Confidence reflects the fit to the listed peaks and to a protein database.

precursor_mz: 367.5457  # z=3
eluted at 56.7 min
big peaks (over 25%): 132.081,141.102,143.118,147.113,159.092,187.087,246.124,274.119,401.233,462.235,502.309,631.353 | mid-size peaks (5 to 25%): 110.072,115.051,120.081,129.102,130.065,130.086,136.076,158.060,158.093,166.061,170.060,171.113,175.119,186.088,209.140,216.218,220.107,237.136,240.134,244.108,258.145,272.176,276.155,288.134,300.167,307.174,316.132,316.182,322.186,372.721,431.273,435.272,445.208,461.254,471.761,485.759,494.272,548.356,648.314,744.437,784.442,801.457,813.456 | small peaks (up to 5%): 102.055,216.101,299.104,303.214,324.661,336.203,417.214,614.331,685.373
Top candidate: LWGLEAQKR, 99%
Chemical formula: C50H81N15O13
Monoisotopic mass: 1099.6138 Da
Bond coverage: 8 of 8
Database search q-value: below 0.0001
Protein: SUMO-activating enzyme subunit 1 (Sae1, Q9R1T2)
Measured neutral mass: 1099.615 Da
Residues the ladder does not order: none
Annotated peaks:
401.233: y7(2+)
159.092: immonium W
631.353: y5
502.309: y4
494.272: y8(2+)
175.119: y1
801.457: y7
485.759: y8-NH3(2+)
272.176: a2
307.174: y5-H2O(2+)
158.093: y1-NH3
431.273: y3
744.437: y6
316.182: y5(2+)
372.721: y6(2+)
300.167: b2
303.214: y2
102.055: immonium E
614.331: y5-NH3

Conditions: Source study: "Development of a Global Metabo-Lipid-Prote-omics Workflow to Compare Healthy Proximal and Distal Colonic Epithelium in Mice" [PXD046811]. The sample was obtained from Mus musculus. Enzyme used for proteolysis: trypsin. Fragmentation: HCD; instrument: Q Exactive HF-X.